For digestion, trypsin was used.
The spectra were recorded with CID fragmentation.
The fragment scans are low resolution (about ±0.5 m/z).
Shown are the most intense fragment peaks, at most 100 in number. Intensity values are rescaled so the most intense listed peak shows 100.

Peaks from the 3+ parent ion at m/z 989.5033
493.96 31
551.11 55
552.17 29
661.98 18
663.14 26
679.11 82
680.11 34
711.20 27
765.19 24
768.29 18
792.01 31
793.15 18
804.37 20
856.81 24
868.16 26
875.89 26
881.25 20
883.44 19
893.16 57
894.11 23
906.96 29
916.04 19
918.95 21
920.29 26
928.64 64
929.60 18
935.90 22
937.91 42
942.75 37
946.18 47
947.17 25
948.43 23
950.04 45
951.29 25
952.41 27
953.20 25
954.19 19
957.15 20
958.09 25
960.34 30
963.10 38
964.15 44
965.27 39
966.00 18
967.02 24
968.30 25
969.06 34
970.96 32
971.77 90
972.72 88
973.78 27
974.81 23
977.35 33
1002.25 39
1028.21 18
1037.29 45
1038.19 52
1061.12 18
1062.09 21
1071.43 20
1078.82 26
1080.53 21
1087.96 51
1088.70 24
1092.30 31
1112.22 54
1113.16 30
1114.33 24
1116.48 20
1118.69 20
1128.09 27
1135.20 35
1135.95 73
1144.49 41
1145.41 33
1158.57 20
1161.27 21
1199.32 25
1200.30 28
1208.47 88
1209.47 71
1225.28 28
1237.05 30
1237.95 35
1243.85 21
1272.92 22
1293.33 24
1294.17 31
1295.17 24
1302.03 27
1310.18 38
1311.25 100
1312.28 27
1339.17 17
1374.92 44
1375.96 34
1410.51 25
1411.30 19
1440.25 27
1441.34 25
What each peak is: 493.96 = y4+, 551.11 = y5+ +G, 679.11 = y6+ +Q, 792.01 = y7+ +I, 893.16 = y8+ +T, 964.15 = y9+ +A, 1092.30 = y10+ +Q, 937.91 = b18++, 1002.25 = b19++ +Q, 1087.96 = b21++ +AT, 1144.49 = b22++ +I, 1208.47 = b23++ +Q, 1237.05 = b24++ +G, 1374.92 = b26++ +FE, 1410.51 = b27++ +A, 1037.29 = b20++ or b10-H2O+, 680.11 = y6+ iso1, 793.15 = y7+ iso1, 894.11 = y8+ iso1
Hits:
1) VHLDYLDAGANIIASASYQATIQGFEAK	highly likely
Modifications: none
Elemental formula: C133H204N34O43
Error: +2.0 ppm
Cleavages seen: 9 of 27
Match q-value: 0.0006